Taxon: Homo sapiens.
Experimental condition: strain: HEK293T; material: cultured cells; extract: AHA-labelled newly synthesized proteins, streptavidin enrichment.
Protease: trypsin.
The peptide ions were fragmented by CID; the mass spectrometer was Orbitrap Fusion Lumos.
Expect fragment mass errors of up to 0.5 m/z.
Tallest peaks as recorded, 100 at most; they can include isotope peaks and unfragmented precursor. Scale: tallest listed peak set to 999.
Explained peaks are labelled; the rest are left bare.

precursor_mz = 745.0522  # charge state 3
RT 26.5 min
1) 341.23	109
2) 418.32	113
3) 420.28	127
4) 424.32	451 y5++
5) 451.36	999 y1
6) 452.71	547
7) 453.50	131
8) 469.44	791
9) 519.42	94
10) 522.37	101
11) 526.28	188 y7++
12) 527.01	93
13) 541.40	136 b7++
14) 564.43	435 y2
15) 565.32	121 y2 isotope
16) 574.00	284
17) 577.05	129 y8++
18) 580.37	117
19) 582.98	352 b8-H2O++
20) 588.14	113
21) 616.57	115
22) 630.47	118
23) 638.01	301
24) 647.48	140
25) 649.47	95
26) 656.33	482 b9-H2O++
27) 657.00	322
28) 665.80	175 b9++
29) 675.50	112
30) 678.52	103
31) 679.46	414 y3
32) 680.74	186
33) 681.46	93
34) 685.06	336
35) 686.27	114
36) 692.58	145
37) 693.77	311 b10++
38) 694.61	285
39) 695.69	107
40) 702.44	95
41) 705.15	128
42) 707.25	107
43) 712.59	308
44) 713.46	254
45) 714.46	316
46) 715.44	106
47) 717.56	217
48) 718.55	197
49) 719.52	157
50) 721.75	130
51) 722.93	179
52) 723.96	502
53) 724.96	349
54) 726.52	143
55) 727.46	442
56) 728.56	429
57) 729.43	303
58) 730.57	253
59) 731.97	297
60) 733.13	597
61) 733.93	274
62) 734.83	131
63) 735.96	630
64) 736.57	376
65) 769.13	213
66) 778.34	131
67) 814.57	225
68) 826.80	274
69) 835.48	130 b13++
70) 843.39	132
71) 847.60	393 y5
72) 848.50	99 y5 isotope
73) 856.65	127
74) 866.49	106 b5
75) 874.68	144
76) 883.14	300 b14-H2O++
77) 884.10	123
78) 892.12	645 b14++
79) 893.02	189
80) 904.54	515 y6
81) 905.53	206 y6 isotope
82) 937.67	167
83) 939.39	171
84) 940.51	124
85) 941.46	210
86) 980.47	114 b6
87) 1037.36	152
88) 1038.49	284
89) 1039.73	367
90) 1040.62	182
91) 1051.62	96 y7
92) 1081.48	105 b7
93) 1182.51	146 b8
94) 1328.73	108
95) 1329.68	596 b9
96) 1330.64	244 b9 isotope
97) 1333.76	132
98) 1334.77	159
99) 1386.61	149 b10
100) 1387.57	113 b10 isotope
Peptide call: (+304.21)-EEDTSNTTFGPADLK(+304.21)
P(correct): 99%
Precursor mass error: -2.7 ppm | Matched intensity: 34% | Backbone bonds with an ion: 9 of 14 | Residues the ladder does not order: E1-S5, P11-A12